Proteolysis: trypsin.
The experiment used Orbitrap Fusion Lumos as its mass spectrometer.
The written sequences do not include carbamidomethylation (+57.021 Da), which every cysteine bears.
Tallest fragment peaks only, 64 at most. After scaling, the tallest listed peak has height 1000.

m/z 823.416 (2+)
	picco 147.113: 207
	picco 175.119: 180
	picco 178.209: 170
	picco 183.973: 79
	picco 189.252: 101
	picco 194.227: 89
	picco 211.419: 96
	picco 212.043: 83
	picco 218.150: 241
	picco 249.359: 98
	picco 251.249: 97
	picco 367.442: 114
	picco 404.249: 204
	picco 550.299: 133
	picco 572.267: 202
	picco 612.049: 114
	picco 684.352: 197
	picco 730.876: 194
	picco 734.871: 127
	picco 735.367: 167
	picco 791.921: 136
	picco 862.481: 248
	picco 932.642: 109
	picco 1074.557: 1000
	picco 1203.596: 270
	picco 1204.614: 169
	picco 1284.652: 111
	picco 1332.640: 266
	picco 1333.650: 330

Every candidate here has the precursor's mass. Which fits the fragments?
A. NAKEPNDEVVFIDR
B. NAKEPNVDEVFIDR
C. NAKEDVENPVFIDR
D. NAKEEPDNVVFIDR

Best fit: D
Matched b and y ion counts: 5 for A, 5 for B, 5 for C and 8 for D.

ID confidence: almost certain
Interpreted peaks: 175.119: y1, 550.299: y4, 572.267: b5, 730.876: y12^2+, 862.481: y7, 1074.557: y9, 1203.596: y10, 1332.640: y11, 1333.650: y11 M+1